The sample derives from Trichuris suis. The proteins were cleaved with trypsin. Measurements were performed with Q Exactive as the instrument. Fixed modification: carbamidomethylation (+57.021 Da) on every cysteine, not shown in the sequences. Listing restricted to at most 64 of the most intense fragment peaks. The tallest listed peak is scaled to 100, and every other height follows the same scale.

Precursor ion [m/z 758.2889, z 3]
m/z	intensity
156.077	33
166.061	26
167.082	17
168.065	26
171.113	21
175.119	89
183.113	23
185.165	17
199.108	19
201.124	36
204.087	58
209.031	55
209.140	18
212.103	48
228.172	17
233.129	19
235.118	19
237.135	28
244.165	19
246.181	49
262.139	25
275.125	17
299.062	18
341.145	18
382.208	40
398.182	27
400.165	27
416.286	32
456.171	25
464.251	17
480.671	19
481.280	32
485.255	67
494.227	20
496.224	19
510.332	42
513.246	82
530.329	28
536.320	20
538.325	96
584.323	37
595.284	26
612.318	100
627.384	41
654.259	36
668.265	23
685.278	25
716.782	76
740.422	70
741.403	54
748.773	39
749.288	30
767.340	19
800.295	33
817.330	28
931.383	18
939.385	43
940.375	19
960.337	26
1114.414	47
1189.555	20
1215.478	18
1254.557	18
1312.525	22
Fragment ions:
262.139: y2
494.227: y4
654.259: y5
767.340: y6
939.385: y8
685.278: b6
800.295: b7
960.337: b8
480.671: b8^2
199.108: b2-17
Putative peptide: KSCGHDDCP[+15.9949]TCGDICTMDK
Confidence in the match: 0.90
Molecular formula: C85H137N27O36S5
Monoisotopic mass: 2271.8323 Da
Cleavages seen: 8 of 18